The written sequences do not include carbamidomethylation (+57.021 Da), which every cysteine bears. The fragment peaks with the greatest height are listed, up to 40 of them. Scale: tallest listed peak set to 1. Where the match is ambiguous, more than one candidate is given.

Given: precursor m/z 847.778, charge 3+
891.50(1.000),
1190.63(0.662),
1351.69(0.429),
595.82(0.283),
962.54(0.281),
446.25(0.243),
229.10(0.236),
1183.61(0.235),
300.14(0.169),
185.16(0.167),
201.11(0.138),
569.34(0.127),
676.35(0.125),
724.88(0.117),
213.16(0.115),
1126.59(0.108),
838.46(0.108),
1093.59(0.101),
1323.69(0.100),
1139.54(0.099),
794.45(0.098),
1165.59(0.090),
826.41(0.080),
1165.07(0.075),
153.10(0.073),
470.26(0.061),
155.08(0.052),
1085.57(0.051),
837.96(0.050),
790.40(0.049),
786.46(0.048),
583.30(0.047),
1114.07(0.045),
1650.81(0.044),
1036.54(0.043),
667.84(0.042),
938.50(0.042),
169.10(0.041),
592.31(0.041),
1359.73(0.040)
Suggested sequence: IVAERPGTNSTGPAPMAPPRAPGPLS (90%)
Formula: C110H181N33O34S | Calculated monoisotopic mass: 2540.3169 Da | Intensity explained: 89% | Taxon: Homo sapiens | Order not shown by the fragments: I1-V2, A3-R5, P6-N9, S10-T11, P13-A14, P19-A21, P22-S26
Assigned peaks:
891.50(1.000) "y9+",
1190.63(0.662) "y12+",
1351.69(0.429) "b14+",
595.82(0.283) "y12++",
962.54(0.281) "y10+",
446.25(0.243) "y9++",
229.10(0.236) "internal-PM",
1183.61(0.235) "b12+",
300.14(0.169) "internal-APM",
185.16(0.167) "a2+",
201.11(0.138) "internal-PM-CO",
569.34(0.127) "b5+",
676.35(0.125) "b14++",
724.88(0.117) "b15++",
213.16(0.115) "b2+",
1126.59(0.108) "b11+",
838.46(0.108) "unknown",
1093.59(0.101) "y11+",
1323.69(0.100) "a14+",
1139.54(0.099) "unknown",
794.45(0.098) "y8+",
1165.59(0.090) "b12-H2O+",
826.41(0.080) "unknown",
1165.07(0.075) "unknown",
153.10(0.073) "unknown",
470.26(0.061) "y5+",
155.08(0.052) "internal-PG",
1085.57(0.051) "unknown",
837.96(0.050) "unknown",
790.40(0.049) "b16++",
786.46(0.048) "unknown",
583.30(0.047) "b12-H2O++",
1114.07(0.045) "unknown",
1650.81(0.044) "b17+",
1036.54(0.043) "b21++",
667.84(0.042) "b14-NH3++",
938.50(0.042) "b9+",
169.10(0.041) "internal-PA",
592.31(0.041) "b12++",
1359.73(0.040) "unknown"

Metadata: Sample origin: Homo sapiens. Experimental condition: extract: whole proteome; method: triplex SILAC (light/medium/heavy), basic reversed-phase fractionation, Q Exactive; silac mix: light lenalidomide 1 uM, medium lenalidomide 10 uM, heavy DMSO; fraction: 09. The fragments were produced by HCD.